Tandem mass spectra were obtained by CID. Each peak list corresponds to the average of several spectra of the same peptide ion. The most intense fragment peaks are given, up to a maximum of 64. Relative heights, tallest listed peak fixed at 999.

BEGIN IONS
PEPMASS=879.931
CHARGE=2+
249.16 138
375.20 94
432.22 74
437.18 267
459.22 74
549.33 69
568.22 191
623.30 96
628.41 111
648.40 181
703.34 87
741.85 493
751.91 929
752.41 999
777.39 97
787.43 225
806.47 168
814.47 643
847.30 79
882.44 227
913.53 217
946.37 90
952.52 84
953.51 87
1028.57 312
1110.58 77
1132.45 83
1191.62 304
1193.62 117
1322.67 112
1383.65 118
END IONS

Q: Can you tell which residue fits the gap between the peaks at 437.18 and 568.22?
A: A difference of 131.04 is observed; it matches methionine (M), residue mass 131.04.

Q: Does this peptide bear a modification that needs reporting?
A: Modified: yes (carbamidomethylation on C3).

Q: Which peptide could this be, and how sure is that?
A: YIC(+57.02)MYDVGEQVLLR
Confidence in the match: very strong

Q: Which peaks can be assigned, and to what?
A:
* 814.47 = y7
* 741.85 = y12 2+
* 1028.57 = y9
* 1191.62 = y10
* 437.18 = b3
* 913.53 = y8
* 568.22 = b4
* 249.16 = a2
* 1322.67 = y11
* 628.41 = y5

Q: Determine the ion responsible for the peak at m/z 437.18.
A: m/z 437.18 is b3: the first 3 residues (YIC), charge 1+.

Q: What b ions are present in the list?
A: b3 and b4.

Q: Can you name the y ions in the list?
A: y5, y7, y8, y9, y10, y11 and y12.